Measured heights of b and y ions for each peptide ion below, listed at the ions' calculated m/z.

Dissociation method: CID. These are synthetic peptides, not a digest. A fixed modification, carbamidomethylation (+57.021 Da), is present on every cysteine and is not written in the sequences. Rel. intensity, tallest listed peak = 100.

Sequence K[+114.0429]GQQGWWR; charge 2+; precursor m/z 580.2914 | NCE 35
175.119 21 y1
278.646 7 b4²⁺
300.167 32 b2
361.198 100 y2
400.196 11 b6²⁺
428.225 25 b3
430.712 13 y6²⁺
459.222 18 y7²⁺
493.236 8 b7²⁺
547.278 48 y3
556.284 66 b4
604.299 84 y4
613.305 15 b5
732.358 52 y5
799.385 50 b6
860.416 28 y6
917.438 25 y7
985.464 34 b7

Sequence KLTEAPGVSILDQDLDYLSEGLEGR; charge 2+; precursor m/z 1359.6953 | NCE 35
472.277 23 b4
474.267 1 y4
531.289 12 y5
543.314 30 b5
660.331 3 y6
697.388 11 b7
747.363 7 y7
747.857 4 y13²⁺
796.456 11 b8
860.447 6 y8
861.913 2 y15²⁺
883.488 9 b9
929.975 3 b17²⁺
961.971 1 y17²⁺
986.517 3 b18²⁺
996.572 9 b10
1023.511 92 y9
1088.542 9 y20²⁺
1094.555 11 b20²⁺
1109.656 18 b11
1123.065 3 b21²⁺
1138.537 15 y10
1179.607 4 b22²⁺
1188.582 4 y22²⁺
1224.683 100 b12
1239.106 5 y23²⁺
1251.622 56 y11
1272.639 6 b24²⁺
1295.648 17 y24²⁺
1366.649 4 y12
1467.769 41 b14
1494.707 73 y13
1580.853 8 b15
1609.734 19 y14
1695.880 73 b16
1722.818 28 y15
1835.902 6 y16
1858.943 6 b17
1922.934 34 y17
1972.027 10 b18

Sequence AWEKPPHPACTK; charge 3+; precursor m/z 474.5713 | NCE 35
240.118 8 y4²⁺
258.124 31 b2
288.644 18 y5²⁺
357.174 4 y6²⁺
387.166 5 b3
408.191 2 y3
423.716 23 b7²⁺
454.226 41 y8²⁺
479.228 2 y4
518.274 34 y9²⁺
576.281 50 y5
582.795 100 y10²⁺
638.301 2 b11²⁺
675.835 3 y11²⁺
810.393 2 y7
846.426 8 b7
907.445 13 y8

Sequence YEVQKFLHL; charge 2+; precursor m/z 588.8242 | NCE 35
265.160 29 y4²⁺
269.161 17 y2
293.113 47 b2
382.245 5 y3
392.182 11 b3
393.237 3 y6²⁺
398.205 3 b6²⁺
442.771 42 y7²⁺
507.293 11 y8²⁺
520.240 6 b4
523.277 100 b8²⁺
529.313 19 y4
648.335 3 b5
657.408 26 y5
785.467 19 y6
795.404 5 b6
884.535 37 y7
908.488 19 b7
1013.578 1 y8
1045.547 2 b8

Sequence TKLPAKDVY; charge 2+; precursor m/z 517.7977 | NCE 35
182.081 9 y1
230.150 30 b2
281.150 6 y2
298.158 2 y5²⁺
343.234 39 b3
377.727 3 b7²⁺
396.177 2 y3
403.226 2 y7²⁺
427.261 20 b8²⁺
440.287 2 b4
467.274 3 y8²⁺
511.324 5 b5
524.271 2 y4
595.309 3 y5
639.419 6 b6
692.361 100 y6
754.446 3 b7
805.445 61 y7
853.514 16 b8

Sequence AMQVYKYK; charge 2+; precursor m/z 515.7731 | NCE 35
203.085 15 b2
301.171 3 y4²⁺
310.176 24 y2
331.143 45 b3
414.734 88 y6²⁺
430.212 33 b4
438.271 21 y3
442.720 12 b7²⁺
480.255 42 y7²⁺
593.275 24 b5
601.334 88 y4
700.403 91 y5
721.370 3 b6
828.461 100 y6
884.433 39 b7

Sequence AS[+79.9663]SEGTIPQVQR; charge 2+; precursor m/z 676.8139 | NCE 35
303.178 2 y2
402.246 2 y3
512.139 2 b5
530.305 1 y4
613.187 1 b6
627.357 100 y5
726.271 4 b7
740.441 7 y6
841.489 2 y7
898.510 3 y8